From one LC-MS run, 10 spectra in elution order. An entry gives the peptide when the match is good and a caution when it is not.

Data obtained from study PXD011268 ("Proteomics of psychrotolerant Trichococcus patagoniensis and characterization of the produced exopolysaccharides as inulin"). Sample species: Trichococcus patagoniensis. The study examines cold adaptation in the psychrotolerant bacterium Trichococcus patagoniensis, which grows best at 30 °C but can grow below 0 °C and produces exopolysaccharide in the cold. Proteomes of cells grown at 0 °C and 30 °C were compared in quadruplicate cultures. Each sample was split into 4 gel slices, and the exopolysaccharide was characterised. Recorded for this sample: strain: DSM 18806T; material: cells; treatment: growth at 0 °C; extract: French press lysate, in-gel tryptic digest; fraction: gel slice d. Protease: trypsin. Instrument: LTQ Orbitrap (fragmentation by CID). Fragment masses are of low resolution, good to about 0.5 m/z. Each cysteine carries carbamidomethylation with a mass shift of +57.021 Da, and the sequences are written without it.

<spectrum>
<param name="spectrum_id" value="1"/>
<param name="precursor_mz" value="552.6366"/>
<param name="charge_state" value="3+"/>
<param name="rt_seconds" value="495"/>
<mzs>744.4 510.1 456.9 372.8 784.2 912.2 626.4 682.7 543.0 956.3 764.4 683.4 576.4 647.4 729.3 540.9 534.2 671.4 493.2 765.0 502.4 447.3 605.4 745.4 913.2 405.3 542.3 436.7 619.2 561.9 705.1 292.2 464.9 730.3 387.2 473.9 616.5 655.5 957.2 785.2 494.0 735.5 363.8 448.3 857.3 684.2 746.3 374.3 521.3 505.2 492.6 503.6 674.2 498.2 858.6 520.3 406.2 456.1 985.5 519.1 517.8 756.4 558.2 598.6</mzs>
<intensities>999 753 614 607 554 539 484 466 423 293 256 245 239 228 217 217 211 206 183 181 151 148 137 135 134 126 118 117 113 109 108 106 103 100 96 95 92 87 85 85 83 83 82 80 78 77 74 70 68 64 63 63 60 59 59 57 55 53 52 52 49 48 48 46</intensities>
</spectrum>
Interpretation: M(diox)KLHELKPAEGSRK - highly likely
Assigned peaks:
292.2,b2
372.8,y7++
387.2,b3-H2O
405.3,b3
436.7,y8++
447.3,y4
456.9,b7++
493.2,y9++
540.9,b9++
542.3,b4
576.4,y5
605.4,b10++
626.4,y11++
647.4,y6
671.4,b5
682.7,y12++
744.4,y7
745.4,y7 iso1
756.4,a6
985.5,y9

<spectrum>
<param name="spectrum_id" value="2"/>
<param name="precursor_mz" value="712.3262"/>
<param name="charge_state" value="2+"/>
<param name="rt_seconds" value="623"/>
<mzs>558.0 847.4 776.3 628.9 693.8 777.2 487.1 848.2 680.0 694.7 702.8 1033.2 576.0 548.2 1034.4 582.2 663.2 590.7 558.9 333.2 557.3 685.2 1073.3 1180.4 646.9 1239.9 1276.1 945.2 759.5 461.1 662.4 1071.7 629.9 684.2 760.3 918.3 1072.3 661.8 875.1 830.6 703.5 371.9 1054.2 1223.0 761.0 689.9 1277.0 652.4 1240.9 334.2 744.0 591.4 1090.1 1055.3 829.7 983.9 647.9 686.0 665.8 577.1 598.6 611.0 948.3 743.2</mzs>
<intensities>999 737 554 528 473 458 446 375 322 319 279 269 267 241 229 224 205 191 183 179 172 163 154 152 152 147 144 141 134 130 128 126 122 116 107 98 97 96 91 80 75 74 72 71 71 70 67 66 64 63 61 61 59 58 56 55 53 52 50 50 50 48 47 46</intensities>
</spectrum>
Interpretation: EIM(ox)DAANNSGASVK as its M+1 isotope - more likely than not or EIM(ox)DAANN(deam)SGASVK - less likely
Deamidation and a 13C precursor both add about 1 Da.
Assigned peaks, taking the likeliest candidate:
333.2,y3
371.9,b3-H2O
461.1,y5
487.1,b4-H2O
548.2,y6
558.0,b5-H2O
558.9,b5-H2O iso1
576.0,b5
577.1,b5 iso1
590.7,y12++
662.4,y7
702.8,prec-H2O++
743.2,b7-H2O
761.0,b7
776.3,y8
847.4,y9
848.2,y9 iso1
875.1,b8
918.3,y10
945.2,b9-NH3
1033.2,y11
1072.3,b11-H2O
1073.3,b11-NH3
1180.4,y12

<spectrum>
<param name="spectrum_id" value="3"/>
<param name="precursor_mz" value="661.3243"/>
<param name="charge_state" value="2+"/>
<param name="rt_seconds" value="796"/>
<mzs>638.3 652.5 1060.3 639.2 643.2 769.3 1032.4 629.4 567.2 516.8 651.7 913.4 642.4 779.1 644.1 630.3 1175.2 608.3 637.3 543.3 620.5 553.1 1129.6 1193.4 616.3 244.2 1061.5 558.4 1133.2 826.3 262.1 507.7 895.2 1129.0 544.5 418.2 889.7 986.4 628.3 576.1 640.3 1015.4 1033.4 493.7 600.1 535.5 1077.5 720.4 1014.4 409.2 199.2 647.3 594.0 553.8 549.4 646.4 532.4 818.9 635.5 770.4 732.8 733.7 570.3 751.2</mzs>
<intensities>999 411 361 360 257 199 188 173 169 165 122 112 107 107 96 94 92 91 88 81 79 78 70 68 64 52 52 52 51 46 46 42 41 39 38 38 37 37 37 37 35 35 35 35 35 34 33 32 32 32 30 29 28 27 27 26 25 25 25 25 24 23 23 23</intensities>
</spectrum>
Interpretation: STTPRPEGSFS(fo)K - highly likely
Assigned peaks:
244.2,y2-H2O
409.2,y3
516.8,y9++
543.3,b5
544.5,b5 iso1
553.1,y5
567.2,y10++
652.5,prec-H2O++
751.2,b7-H2O
769.3,b7
770.4,b7 iso1
779.1,y7
826.3,b8
895.2,b9-H2O
913.4,b9
1014.4,y9-H2O
1015.4,y9-NH3
1032.4,y9
1033.4,y9 iso1
1060.3,b10
1061.5,b10 iso1
1175.2,b11

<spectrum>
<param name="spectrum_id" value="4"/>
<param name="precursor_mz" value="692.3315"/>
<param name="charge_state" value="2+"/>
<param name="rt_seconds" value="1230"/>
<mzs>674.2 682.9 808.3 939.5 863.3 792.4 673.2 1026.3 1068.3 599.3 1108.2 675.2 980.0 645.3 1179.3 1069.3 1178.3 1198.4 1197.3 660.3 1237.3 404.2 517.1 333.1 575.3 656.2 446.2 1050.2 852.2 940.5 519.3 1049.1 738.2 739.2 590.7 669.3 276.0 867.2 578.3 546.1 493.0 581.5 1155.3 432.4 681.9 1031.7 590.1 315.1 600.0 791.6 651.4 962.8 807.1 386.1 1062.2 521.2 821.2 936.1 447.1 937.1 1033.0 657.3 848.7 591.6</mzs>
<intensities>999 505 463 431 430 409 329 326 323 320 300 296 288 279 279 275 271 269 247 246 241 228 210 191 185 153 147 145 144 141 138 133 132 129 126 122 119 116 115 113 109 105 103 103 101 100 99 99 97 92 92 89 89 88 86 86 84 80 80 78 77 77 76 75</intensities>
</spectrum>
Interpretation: LS(fo)EYAM(ox)QLQEK - highly likely
Assigned peaks:
276.0,y2
386.1,y3-H2O
404.2,y3
493.0,a4
517.1,y4
521.2,b4
578.3,y9++
645.3,y5
682.9,prec-H2O++
792.4,y6
863.3,y7
867.2,b7
1026.3,y8
1108.2,b9
1155.3,y9
1237.3,b10

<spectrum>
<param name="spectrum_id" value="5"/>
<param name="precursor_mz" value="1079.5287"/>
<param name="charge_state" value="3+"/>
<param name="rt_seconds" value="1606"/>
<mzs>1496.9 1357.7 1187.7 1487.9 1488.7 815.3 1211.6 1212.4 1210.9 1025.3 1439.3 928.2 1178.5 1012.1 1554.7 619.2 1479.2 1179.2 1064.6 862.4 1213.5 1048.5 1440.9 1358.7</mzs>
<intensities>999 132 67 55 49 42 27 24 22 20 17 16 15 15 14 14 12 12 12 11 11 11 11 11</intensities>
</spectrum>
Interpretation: TAGRNEADLNGITQLGNQQTKYPQDYDPK as its M+1 isotope - more likely than not or TAGRNEADLN(deam)GITQLGNQQTKYPQDYDPK - less likely
Deamidation and a 13C precursor both add about 1 Da.
Assigned peaks, taking the likeliest candidate:
815.3,b8
1187.7,b22++
1211.6,y21++
1357.7,b25++
1496.9,b27++
1554.7,b15

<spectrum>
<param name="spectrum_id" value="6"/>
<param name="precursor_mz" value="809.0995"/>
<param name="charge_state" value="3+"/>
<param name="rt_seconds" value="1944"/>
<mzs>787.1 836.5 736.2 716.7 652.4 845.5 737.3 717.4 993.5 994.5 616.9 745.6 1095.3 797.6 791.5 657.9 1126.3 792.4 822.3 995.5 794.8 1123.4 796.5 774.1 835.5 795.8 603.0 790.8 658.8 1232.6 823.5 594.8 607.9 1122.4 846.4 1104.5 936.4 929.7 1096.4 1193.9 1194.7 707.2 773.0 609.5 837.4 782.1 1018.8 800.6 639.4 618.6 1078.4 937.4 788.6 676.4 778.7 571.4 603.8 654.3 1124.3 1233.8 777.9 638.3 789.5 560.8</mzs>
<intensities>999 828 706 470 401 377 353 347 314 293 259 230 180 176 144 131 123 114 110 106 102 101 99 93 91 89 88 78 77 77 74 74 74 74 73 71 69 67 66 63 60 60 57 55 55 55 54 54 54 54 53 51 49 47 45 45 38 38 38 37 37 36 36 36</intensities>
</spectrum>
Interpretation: LN(-nh3)GADIARAETHAEGTVPLHTLR - more likely than not
Assigned peaks:
616.9,b12++
638.3,b7
639.4,y5
652.4,b13++
716.7,b14++ or y13++
736.2,y6
737.3,y6 iso1
745.6,b15++
787.1,b16-H2O++
835.5,y7
836.5,b17-H2O++
845.5,b17++
936.4,y8
937.4,y8 iso1
993.5,y9
1095.3,b11
1096.4,b11 iso1
1104.5,y10-H2O
1122.4,y10
1126.3,b22++
1232.6,b12

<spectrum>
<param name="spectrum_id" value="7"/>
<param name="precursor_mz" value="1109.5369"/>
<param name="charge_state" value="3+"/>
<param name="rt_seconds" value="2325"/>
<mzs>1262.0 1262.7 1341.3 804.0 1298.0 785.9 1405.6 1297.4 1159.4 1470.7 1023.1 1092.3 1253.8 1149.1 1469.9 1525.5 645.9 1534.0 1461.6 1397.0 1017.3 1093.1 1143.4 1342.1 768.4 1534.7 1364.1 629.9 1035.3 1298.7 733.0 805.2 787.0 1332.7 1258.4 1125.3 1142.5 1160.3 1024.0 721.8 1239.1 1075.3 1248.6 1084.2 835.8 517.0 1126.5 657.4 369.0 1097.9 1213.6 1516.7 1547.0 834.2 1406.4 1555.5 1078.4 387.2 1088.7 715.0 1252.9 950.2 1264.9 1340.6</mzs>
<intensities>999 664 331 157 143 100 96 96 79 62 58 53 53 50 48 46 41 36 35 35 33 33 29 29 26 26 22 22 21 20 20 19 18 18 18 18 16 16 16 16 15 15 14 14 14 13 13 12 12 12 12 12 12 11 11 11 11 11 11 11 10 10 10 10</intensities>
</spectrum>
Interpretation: CVQEESAPEIS(fo)GNQVDLLAVPLDKQDNDSK - highly likely
Assigned peaks:
645.9,b5
785.9,b7-H2O
787.0,b7-H2O iso1
804.0,b7
805.2,b7 iso1
1023.1,y28+++
1092.3,y20++
1143.4,b10
1149.1,y21++
1159.4,y10
1160.3,y10 iso1
1262.0,y23++
1298.0,y24++
1341.3,y25++
1405.6,y26++
1469.9,y27++
1534.0,y28++

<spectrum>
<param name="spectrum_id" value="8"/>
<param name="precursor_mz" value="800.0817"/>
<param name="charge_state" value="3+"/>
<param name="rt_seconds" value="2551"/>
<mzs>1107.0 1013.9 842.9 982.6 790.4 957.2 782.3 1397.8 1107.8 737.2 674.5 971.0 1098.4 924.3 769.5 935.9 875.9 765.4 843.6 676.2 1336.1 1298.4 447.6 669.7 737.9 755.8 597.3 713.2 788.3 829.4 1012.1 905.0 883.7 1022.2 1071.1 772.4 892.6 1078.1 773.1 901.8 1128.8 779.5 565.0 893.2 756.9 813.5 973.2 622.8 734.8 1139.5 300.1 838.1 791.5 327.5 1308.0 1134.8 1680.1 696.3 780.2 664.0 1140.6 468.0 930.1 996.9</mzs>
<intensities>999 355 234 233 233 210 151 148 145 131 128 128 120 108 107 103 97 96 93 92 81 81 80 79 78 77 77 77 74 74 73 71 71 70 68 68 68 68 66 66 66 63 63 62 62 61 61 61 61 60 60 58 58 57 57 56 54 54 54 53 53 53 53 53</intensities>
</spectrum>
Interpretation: ALGENEVSSIVIGEYVM(ox)DKLSK as its M+1 isotope - almost certain
Assigned peaks:
597.3,b6-NH3
696.3,b7-NH3
713.2,b7
737.2,y6
755.8,y13++
782.3,b8-H2O
790.4,y14-H2O++
842.9,y15++
892.6,y16++
957.2,y17++
982.6,y8-NH3 or b10-H2O
1013.9,y18++
1098.4,y20-H2O++ or y20-NH3++
1107.0,y20++
1298.4,y11
1397.8,y12

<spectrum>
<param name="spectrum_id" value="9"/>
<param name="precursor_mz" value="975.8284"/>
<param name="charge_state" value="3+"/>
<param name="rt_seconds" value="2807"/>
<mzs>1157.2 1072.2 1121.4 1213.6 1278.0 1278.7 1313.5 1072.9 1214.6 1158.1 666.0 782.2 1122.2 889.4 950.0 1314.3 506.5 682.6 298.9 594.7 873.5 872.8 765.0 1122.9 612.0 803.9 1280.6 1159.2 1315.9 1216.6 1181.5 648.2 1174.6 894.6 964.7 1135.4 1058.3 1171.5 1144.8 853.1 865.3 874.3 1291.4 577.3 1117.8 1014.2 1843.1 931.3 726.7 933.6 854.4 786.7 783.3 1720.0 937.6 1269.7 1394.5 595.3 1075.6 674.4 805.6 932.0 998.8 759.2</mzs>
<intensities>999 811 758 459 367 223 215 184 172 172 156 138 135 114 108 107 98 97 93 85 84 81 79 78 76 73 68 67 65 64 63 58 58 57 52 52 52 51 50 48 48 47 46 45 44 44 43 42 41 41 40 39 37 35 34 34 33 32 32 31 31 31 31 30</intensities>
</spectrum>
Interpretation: ANLAEIAVPYYIAQSGRDELISADCGK as its M+1 isotope - highly likely
Assigned peaks:
298.9,b3
612.0,b6
666.0,b7-NH3
682.6,y18+++
782.2,b8
783.3,b8 iso1
803.9,y15++
1072.2,y19++
1121.4,y20++
1135.4,b21-H2O++
1157.2,y21++
1213.6,y22++
1278.0,y23++
1313.5,y24++

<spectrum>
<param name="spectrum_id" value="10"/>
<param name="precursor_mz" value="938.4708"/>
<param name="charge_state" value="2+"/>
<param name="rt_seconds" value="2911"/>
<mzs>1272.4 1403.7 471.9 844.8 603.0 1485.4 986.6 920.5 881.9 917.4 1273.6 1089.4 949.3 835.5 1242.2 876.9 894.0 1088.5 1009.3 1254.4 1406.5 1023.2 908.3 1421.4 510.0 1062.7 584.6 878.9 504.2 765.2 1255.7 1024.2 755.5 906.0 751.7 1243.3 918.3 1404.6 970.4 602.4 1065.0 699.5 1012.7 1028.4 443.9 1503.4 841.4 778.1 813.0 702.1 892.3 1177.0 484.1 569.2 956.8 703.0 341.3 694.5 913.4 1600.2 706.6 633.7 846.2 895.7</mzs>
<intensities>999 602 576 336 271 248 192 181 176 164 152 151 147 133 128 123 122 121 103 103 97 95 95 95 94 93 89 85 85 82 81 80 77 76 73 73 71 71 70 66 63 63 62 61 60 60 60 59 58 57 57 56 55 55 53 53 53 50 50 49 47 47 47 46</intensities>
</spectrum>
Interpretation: SVWVMPIINSDGWNTR as its M+1 isotope - almost certain
Assigned peaks:
443.9,a4
471.9,b4
603.0,b5
702.1,y12++
751.7,y13++
844.8,y14++
908.3,b8-H2O
949.3,y8
1023.2,b9-NH3
1242.2,b11
1243.3,b11 iso1
1254.4,y11-H2O
1272.4,y11
1273.6,y11 iso1
1403.7,y12
1404.6,y12 iso1
1485.4,b13